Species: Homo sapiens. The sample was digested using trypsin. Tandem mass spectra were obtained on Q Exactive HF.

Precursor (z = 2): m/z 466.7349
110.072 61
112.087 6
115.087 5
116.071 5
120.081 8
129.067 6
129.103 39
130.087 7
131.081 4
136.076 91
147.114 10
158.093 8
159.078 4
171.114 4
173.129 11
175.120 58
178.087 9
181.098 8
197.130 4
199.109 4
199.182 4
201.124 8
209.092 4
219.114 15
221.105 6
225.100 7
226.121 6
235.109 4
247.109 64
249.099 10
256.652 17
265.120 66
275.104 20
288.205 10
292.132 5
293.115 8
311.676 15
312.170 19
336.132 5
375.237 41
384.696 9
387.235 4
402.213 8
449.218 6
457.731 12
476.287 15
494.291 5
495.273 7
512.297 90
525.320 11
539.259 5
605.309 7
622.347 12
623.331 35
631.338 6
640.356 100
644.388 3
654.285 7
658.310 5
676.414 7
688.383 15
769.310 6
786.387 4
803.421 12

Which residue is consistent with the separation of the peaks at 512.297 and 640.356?
The two peaks differ by 128.059; this matches glutamine (Q), residue mass 128.059.

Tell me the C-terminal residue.
Arginine (R).

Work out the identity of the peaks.
110.072 Imm-H, 112.087 Imm-R-NH3, 136.076 Imm-Y, 158.093 y1-NH3, 173.129 internal SL-CO, 175.120 y1, 201.124 internal SL, 225.100 internal HS, 256.652 y4(2+), 265.120 a2, 275.104 b2-H2O, 288.205 y2, 292.132 internal YQ, 293.115 b2, 311.676 y5-H2O(2+), 312.170 y5-NH3(2+), 375.237 y3, 402.213 y6(2+), 457.731 p-H2O(2+), 494.291 y4-H2O, 495.273 y4-NH3, 512.297 y4, 622.347 y5-H2O, 623.331 y5-NH3, 640.356 y5, 786.387 y6-NH3, 803.421 y6

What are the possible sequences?
(+42.01)-SYQHSLR
Conf.: strong, 90%

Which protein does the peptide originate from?
Laminin subunit gamma-2 (LAMC2, Q13753), residues 844 to 850.

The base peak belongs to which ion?
The ion y5 gives the peak at m/z 640.356; it corresponds to the last 5 residues (QHSLR), charge 1+.

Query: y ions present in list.
y1, y2, y3, y4, y5 and y6.

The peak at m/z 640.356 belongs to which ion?
m/z 640.356: y5, the last 5 residues (QHSLR), charge 1+.